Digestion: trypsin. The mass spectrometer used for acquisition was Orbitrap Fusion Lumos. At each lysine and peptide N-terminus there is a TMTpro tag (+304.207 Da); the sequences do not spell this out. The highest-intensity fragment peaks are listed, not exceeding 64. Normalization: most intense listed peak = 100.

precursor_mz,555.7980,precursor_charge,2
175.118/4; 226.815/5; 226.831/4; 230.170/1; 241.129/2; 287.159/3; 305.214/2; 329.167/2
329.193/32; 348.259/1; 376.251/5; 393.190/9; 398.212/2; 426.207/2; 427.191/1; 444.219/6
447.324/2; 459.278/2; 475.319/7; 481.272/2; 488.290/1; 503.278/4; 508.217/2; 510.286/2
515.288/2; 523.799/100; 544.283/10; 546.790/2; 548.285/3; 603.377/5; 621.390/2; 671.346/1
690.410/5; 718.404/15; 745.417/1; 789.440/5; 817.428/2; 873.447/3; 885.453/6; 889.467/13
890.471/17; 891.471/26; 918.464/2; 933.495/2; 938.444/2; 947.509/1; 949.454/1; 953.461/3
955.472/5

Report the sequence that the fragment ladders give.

Since the precursor at m/z 555.7980 has charge 2+, its neutral mass is 1109.581 Da.

In the y series, reading runs from the C-terminus and begins at water plus a proton (19.018):
y1 175.118: +156.100 = R
y3 393.190: +218.072 = possibly A + M(+15.99), or M + S
y4 508.217: +115.027 = a gap consistent with D
Step from the last y ion to MH+: 602.37 = residues not identified by this step

b-ion ladder, read starting at the N-terminus, from a single proton (1.007):
b1 376.251: +375.244 = A with the terminal +304.21
b2 475.319: +99.068 = V
b3 603.377: +128.058 = Q
b4 718.404: +115.027 = a gap consistent with D
b5 789.440: +71.036 = A
From the last b ion to the whole peptide (MH+, less water): 303.14 = possibly M(+15.99) + R

Joining the ladders at b 789.440 and y 175.118: 147.04 = M(+15.99)

From these steps alone: AVQ<115.027>AM[+15.9949]R.

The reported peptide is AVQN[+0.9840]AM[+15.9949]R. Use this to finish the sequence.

The gap of 115.027 is N[+0.9840], calculated 115.027.
Whole peptide: calculated 1109.582 Da, measured 1109.581.

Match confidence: firm, 99%
Peak assignments: y1 175.12 | y3 393.19 | y4 508.22 | b1 376.25 | b2 475.32 | b3 603.38 | b4 718.40 | b5 789.44 | y3-64 329.19 | y4-64 444.22 | y6-64 671.35 | b6-18 918.46 | a1 348.26 | a2 447.32 | a4 690.41 | p-64^2 523.80 | p-18^2 546.79 | whole tag 305.21